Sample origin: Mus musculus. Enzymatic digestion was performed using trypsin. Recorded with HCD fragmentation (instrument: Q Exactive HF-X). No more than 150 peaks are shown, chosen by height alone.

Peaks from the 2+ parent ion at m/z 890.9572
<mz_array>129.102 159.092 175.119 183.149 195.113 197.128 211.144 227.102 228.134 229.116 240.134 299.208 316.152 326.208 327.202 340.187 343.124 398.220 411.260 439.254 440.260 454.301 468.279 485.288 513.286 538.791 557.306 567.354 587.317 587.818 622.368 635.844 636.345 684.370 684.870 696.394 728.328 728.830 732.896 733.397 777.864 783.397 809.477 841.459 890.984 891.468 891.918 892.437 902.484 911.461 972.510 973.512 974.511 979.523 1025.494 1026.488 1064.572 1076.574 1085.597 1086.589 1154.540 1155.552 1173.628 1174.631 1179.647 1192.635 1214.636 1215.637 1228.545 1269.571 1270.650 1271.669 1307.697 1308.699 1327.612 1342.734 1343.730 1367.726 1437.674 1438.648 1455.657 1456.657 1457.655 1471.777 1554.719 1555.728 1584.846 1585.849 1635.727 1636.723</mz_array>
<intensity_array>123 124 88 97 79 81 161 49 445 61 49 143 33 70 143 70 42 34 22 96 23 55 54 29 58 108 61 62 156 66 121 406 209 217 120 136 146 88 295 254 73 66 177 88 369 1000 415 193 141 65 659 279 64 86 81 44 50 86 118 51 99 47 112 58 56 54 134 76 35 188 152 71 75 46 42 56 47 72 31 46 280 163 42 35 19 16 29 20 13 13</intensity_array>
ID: LDSSAGASLSSDHVKPLP (good)
Elemental formula: C76H125N21O28
Mass error: -0.2 ppm
Matched intensity: 7%
Source protein: Pyrroline-5-carboxylate reductase 1, mitochondrial (Pycr1, Q922W5)
Taxon: Mus musculus
Precursor neutral mass: 1779.900 Da
Stretches of unproven order: L1-D2, S4-A5, G6-A7, S8-L9, S10-H13, P16-P18
Marked peaks:
211.144,y2-H2O
229.116,b2
316.152,b3
326.208,y3
454.301,y4
979.523,y9
1179.647,y11
1228.545,b13
1307.697,y13
1308.699,y13 M+1
1327.612,b14